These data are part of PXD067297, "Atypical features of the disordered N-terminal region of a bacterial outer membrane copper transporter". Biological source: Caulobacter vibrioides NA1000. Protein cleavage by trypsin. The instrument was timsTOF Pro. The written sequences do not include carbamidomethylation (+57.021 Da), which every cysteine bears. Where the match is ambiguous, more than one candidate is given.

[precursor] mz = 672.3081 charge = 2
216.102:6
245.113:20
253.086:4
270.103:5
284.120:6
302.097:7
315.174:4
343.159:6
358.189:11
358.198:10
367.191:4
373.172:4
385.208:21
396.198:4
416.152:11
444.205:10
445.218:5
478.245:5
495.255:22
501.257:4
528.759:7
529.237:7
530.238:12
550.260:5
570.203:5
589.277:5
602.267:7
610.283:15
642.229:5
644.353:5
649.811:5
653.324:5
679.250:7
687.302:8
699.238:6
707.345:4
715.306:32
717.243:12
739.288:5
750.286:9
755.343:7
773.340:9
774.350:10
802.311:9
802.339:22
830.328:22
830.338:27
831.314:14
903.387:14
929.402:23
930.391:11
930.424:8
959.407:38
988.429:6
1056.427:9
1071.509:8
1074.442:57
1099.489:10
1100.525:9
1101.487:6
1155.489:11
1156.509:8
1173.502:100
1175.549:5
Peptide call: GIVDGEYDHLPE (99%)
Formula: C59H86N14O22
Neutral mass: 1342.602 Da
Specificity: one end was not made by the enzyme
Order taken from the database: G1-I2, G5-E6, P11-E12
Peaks accounted for:
216.102:6 ?
245.113:20 y2
253.086:4 ?
270.103:5 ?
284.120:6 ?
302.097:7 internal DGE
315.174:4 ?
343.159:6 ?
358.189:11 ?
358.198:10 y3
367.191:4 b4-H2O
373.172:4 ?
385.208:21 b4
396.198:4 ?
416.152:11 ?
444.205:10 ?
445.218:5 ?
478.245:5 ?
495.255:22 y4
501.257:4 ?
528.759:7 ?
529.237:7 internal YDHL
530.238:12 ?
550.260:5 b10++
570.203:5 ?
589.277:5 ?
602.267:7 ?
610.283:15 y5
642.229:5 ?
644.353:5 ?
649.811:5 ?
653.324:5 ?
679.250:7 ?
687.302:8 ?
699.238:6 ?
707.345:4 ?
715.306:32 ?
717.243:12 ?
739.288:5 ?
750.286:9 ?
755.343:7 y6-H2O
773.340:9 y6
774.350:10 ?
802.311:9 ?
802.339:22 ?
830.328:22 ?
830.338:27 ?
831.314:14 ?
903.387:14 ?
929.402:23 ?
930.391:11 ?
930.424:8 ?
959.407:38 y8
988.429:6 ?
1056.427:9 y9-H2O
1071.509:8 a10
1074.442:57 y9
1099.489:10 b10
1100.525:9 ?
1101.487:6 ?
1155.489:11 y10-H2O
1156.509:8 ?
1173.502:100 y10
1175.549:5 ?